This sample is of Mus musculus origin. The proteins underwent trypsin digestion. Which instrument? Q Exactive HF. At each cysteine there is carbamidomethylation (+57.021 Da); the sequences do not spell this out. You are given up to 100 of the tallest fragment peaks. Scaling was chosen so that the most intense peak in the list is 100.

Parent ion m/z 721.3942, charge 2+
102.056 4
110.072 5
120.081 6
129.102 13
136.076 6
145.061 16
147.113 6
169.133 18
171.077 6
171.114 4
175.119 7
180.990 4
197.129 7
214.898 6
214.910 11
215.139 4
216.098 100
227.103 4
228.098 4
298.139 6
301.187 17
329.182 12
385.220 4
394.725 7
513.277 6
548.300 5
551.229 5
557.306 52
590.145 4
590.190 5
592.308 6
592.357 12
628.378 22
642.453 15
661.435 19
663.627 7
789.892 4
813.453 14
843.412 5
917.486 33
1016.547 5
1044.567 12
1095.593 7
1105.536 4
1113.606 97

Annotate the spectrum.
147.113	y1
385.220	y3
513.277	y4
917.486	y8
1016.547	y9
1113.606	y10
557.306	y10²⁺
145.061	b2
216.098	b3
329.182	b4
129.102	y1-H2O
1095.593	y10-H2O
548.300	y10-H2O²⁺
301.187	a4
169.133	int PV-CO
197.129	int PV
110.072	immonium H
120.081	immonium F

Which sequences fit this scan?
SGALPVGTFVQTHK
Assignment confidence: 99%
Other possibilities: none in contention